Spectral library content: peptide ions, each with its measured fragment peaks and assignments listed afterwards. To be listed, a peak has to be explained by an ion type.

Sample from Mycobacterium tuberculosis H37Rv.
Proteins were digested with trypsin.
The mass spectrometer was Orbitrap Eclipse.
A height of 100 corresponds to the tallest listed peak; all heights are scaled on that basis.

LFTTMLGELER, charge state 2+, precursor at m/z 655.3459
120.080 47 imm(F)
175.119 24 y1
233.165 54 a2
261.160 24 b2
417.247 11 y3
603.311 75 y5
716.395 64 y6
847.436 52 y7
948.482 47 y8
1049.529 100 y9
Posterior probability: 99%

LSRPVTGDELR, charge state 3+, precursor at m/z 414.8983
158.092 17 y1-NH3
169.133 14 int PV-CO
173.128 7 a2
175.118 54 y1
197.128 8 int PV
244.140 20 int SR
271.177 8 y2-NH3
288.203 62 y2
302.098 9 int GDE
357.225 18 b3
399.234 7 y3-H2O
417.245 45 y3
440.259 7 int SRPV
443.735 9 y8 2+
521.783 8 y9 2+
525.350 35 a5
532.274 19 y4
553.345 34 b5
556.295 16 y10-H2O 2+
565.302 100 y10 2+
589.294 62 y5
690.341 33 y6
789.410 6 y7
886.463 36 y8
Posterior probability: 99%

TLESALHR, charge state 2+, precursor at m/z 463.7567
110.071 10 imm(H)
131.081 3 int SA-CO
158.093 2 y1-NH3
159.077 4 int SA
175.119 22 y1
187.144 100 a2
215.139 17 b2
243.134 2 int LE
295.152 5 y2-NH3
312.178 5 y2
344.186 2 b3
347.688 6 y6-H2O 2+
425.263 6 y3
496.301 10 y4
566.306 4 y5-NH3
583.333 39 y5
694.365 9 y6-H2O
712.375 75 y6
825.456 2 y7
Posterior probability: 99%

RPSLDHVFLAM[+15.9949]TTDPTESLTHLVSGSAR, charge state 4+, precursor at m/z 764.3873
110.071 15 imm(H)
120.081 13 imm(F)
175.119 19 y1
353.686 66 b6 2+
403.221 98 b7 2+
476.755 100 b8 2+
533.297 51 b9 2+
568.816 42 b10 2+
569.310 42 b5
576.312 36 y6
642.335 23 b11 2+
684.349 11 b12-NH3 2+
689.395 32 y7
706.365 46 b6
727.886 85 y14 2+
760.137 13 precursor-NH3 4+
760.384 20 precursor-NH3 4+ M+1
785.400 24 y15 2+
800.895 15 b14 2+
805.431 24 b7
826.457 29 y8
835.921 33 y16 2+
886.445 33 y17 2+
927.501 29 y9
951.455 11 y18-NH3 2+
952.495 20 b8
959.966 22 y18 2+
963.479 13 y19-CH4SO 2+
964.465 12 b17 2+
995.482 28 y19 2+
1052.024 14 y20 2+
1065.580 15 b9
1127.620 18 y11
1454.755 13 y14
Posterior probability: 99%